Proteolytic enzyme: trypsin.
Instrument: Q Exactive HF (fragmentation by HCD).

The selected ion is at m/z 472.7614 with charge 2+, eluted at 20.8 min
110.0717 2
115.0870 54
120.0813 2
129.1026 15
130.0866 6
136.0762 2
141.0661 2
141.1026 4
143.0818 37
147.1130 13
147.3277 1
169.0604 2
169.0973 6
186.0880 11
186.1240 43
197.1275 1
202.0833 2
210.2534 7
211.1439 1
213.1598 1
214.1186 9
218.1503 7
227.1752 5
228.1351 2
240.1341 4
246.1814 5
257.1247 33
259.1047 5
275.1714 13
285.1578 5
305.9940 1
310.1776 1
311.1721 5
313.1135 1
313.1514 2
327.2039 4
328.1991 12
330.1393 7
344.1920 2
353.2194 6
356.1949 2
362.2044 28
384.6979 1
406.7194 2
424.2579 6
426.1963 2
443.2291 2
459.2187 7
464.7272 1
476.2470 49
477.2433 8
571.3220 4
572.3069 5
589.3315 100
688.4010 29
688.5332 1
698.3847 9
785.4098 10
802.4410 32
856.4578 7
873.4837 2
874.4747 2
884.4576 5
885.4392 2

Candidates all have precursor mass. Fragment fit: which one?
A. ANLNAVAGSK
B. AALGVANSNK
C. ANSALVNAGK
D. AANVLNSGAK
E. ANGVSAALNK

D. Matched b and y fragment ions: 4 for A, 4 for B, 4 for C, 12 for D and 3 for E.

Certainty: 0.99
Assigned peaks: a2 115.0870 | y1-H2O 129.1026 | y1-NH3 130.0866 | b2 143.0818 | y1 147.1130 | internal AN 186.0880 | internal NV-CO 186.1240 | internal NS 202.0833 | internal VL 213.1598 | internal NV 214.1186 | y2 218.1503 | internal LN 228.1351 | b3 257.1247 | internal NSG 259.1047 | y3 275.1714 | internal ANV 285.1578 | internal NVL 327.2039 | a4 328.1991 | internal NSGA 330.1393 | y4-H2O 344.1920 | b4 356.1949 | y4 362.2044 | y5-NH3 459.2187 | y5 476.2470 | y6-H2O 571.3220 | y6-NH3 572.3069 | y6 589.3315 | y7 688.4010 | y8-NH3 785.4098 | y8 802.4410 | y9-NH3 856.4578 | y9 873.4837